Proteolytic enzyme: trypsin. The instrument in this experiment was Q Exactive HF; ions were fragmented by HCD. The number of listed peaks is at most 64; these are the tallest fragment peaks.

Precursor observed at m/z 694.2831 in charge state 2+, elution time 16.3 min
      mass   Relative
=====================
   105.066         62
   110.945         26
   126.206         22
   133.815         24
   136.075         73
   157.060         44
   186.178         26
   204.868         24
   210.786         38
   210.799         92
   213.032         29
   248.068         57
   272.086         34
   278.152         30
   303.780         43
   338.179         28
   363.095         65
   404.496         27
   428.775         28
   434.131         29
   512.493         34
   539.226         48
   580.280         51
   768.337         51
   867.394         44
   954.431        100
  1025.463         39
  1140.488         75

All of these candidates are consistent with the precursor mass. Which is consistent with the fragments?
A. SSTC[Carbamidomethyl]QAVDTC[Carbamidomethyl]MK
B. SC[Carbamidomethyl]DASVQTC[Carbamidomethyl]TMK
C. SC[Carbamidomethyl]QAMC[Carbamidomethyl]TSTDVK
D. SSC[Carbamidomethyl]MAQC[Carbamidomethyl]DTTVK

Which one? B, SC[Carbamidomethyl]DASVQTC[Carbamidomethyl]TMK. The b and y ion matches total 2 for A, 10 for B, 2 for C and 0 for D.

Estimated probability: 0.99
Annotated peaks: 278.152 y2, 539.226 y4, 768.337 y6, 867.394 y7, 954.431 y8, 1025.463 y9, 1140.488 y10, 248.068 b2, 363.095 b3, 434.131 b4